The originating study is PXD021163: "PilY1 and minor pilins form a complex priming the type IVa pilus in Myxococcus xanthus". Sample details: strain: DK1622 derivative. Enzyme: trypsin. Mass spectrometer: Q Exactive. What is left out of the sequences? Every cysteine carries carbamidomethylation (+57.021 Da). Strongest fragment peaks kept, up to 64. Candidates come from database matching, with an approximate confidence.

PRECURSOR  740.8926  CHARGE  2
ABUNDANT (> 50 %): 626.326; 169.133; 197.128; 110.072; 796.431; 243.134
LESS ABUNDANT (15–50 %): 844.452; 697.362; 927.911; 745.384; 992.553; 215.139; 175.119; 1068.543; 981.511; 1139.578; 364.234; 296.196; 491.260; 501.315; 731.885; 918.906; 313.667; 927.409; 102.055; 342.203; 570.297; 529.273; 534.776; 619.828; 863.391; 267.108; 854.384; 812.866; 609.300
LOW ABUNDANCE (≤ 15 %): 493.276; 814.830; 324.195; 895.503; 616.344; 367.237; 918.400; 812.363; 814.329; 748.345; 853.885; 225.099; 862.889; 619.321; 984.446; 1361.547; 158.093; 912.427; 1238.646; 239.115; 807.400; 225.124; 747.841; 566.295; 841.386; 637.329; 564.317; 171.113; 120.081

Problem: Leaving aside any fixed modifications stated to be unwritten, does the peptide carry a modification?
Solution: No, nothing to report.

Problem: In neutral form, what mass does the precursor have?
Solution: 1479.771 Da, where the mass equals 2 times (m/z − 1.00728).

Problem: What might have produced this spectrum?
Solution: ELVASHVEDALAAR
Conf.: very high

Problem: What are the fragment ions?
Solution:
a1 102.055
Imm-H 110.072
y1-NH3 158.093
internal VA 171.113
y1 175.119
a2 215.139
internal SH 225.099
b2-H2O 225.124
b2 243.134
b3-H2O 324.195
b3 342.203
y9 2+ 491.260
y5 501.315
y10 2+ 534.776
y11 2+ 570.297
y6 616.344
b6-H2O 619.321
y12 2+ 619.828
b6 637.329
p-H2O 2+ 731.885
y7 745.384
y8 844.452
y9 981.511
y10 1068.543
y11 1139.578
y12 1238.646
Likely interfering peptide: LLHEAQDEGRDTEETEIPVVAPPQER, 4+, precursor 740.37. Ions: b3 364.234, b4 493.276, y4 529.273, b5 564.317, y5 626.326, y6 697.362, y7 796.431, b7 807.400, y8 895.503, y9 992.553